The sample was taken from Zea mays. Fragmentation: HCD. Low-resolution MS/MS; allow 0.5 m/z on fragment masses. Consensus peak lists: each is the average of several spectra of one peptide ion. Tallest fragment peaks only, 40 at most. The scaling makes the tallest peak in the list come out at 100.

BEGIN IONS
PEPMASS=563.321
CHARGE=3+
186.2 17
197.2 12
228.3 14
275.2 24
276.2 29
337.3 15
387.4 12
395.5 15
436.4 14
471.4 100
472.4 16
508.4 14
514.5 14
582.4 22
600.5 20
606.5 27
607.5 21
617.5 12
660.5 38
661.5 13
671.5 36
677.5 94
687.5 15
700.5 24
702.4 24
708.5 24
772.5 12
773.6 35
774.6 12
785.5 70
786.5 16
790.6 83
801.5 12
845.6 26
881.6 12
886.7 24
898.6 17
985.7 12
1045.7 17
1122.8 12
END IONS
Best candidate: QAHVGIALLNAEPVQK - confident
Elemental formula: C75H126N22O22
Monoisotopic mass: 1686.9417 Da
Intensity explained: 64%
Order taken from the database: Q1-H3, G5-I6, P13-V14, Q15-K16
Peak labels: {"275.2": "y2", "337.3": "b3", "436.4": "b4", "471.4": "y4", "472.4": "y4 13C", "582.4": "y5-18", "600.5": "y5", "606.5": "b6", "660.5": "b7-17", "661.5": "b7-17 13C", "671.5": "y6", "677.5": "b7", "772.5": "b8-18", "785.5": "y7", "786.5": "y7 13C", "790.6": "b8", "881.6": "y8-17", "886.7": "b9-17", "898.6": "y8"}